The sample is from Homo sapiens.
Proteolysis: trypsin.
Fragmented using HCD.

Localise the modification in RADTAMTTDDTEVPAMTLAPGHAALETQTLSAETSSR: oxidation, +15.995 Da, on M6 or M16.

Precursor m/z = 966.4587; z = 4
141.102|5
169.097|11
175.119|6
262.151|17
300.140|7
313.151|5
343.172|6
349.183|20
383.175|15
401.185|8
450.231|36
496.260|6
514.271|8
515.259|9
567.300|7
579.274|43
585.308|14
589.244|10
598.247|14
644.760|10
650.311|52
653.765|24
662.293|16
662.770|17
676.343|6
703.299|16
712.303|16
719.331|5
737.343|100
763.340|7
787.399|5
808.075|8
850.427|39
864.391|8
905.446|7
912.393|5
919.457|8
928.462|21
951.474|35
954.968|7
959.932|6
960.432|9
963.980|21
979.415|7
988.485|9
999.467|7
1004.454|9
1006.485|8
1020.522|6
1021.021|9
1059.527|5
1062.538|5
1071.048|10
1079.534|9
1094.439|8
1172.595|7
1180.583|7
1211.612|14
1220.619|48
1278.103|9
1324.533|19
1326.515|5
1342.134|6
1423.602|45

M6 is the site: RADTAM[+15.9949]TTDDTEVPAMTLAPGHAALETQTLSAETSSR. With the modification on M6 there is a fit to y24++ at 1220.619, b12 at 1324.533 and b13 at 1423.602; with it on M16 there is not.

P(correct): 99%
Labelled peaks: 141.102 [internal PA-CO]; 169.097 [internal PA]; 175.119 [y1]; 262.151 [y2]; 300.140 [internal PAM]; 343.172 [b3]; 349.183 [y3]; 401.185 [internal PAMT]; 450.231 [y4]; 514.271 [internal PAMTL]; 515.259 [b5]; 579.274 [y5]; 585.308 [internal PAMTLA]; 589.244 [b11-H2O++]; 598.247 [b11++]; 650.311 [y6]; 653.765 [b12-H2O++]; 662.293 [b6]; 662.770 [b12++]; 703.299 [b13-H2O++]; 712.303 [b13++]; 719.331 [y7-H2O]; 737.343 [y7]; 763.340 [b7]; 850.427 [y8]; 864.391 [b8]; 912.393 [b17++]; 919.457 [y18-H2O++]; 928.462 [y18++]; 951.474 [y9]; 954.968 [y19-H2O++]; 959.932 [b18-H2O++]; 960.432 [b18-NH3++]; 963.980 [y19++]; 979.415 [b9]; 1004.454 [b19++]; 1020.522 [y20++]; 1021.021 [y20++ 13C]; 1062.538 [y21-NH3++]; 1071.048 [y21++]; 1079.534 [y10]; 1094.439 [b10]; 1180.583 [y11]; 1211.612 [y24-H2O++]; 1220.619 [y24++]; 1324.533 [b12]; 1423.602 [b13]